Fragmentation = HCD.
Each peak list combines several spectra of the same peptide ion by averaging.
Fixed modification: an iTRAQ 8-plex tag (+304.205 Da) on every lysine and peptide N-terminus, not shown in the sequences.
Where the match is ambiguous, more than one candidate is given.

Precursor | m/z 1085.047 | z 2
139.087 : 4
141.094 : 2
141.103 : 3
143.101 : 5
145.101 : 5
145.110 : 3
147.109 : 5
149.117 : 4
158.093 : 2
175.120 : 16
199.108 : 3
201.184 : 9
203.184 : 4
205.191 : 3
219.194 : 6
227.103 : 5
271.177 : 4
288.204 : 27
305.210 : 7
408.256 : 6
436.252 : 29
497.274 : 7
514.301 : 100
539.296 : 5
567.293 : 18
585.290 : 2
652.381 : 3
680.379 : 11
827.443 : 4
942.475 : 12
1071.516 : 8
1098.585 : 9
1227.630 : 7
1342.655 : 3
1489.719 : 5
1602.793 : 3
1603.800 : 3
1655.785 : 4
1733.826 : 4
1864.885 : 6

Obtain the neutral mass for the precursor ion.
2168.079 Da, the result of (m/z minus 1.00728) times 2.

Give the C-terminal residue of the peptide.
Arginine, i.e. R.

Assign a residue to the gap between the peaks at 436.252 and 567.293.
The interval measures 131.041 and matches methionine (M), residue mass 131.040.

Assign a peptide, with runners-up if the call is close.
MMLFDEPTSALDPELR (99%)

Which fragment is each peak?
| m/z | ion |
|---|---|
| 175.120 | y1 |
| 288.204 | y2 |
| 514.301 | y4 |
| 1098.585 | y10 |
| 1227.630 | y11 |
| 1342.655 | y12 |
| 1489.719 | y13 |
| 1602.793 | y14 |
| 1733.826 | y15 |
| 436.252 | b1 |
| 567.293 | b2 |
| 680.379 | b3 |
| 827.443 | b4 |
| 942.475 | b5 |
| 1071.516 | b6 |
| 1655.785 | b12 |
| 158.093 | y1-NH3 |
| 271.177 | y2-NH3 |
| 497.274 | y4-NH3 |
| 408.256 | a1 |
| 539.296 | a2 |
| 652.381 | a3 |
| 199.108 | internal-PT |
| 227.103 | internal-EP |
| 585.290 | internal-PTSALD |
| 305.210 | intact tag |
| 1603.800 | y14 isotope |

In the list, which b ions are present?
b1, b2, b3, b4, b5, b6 and b12.

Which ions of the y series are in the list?
y1, y2, y4, y10, y11, y12, y13, y14 and y15.

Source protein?
Glutamine transport ATP-binding protein GlnQ (glnQ, P10346), residues 157 to 172.

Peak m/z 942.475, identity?
m/z 942.475 = b5; the first 5 residues (MMLFD), charge 1+.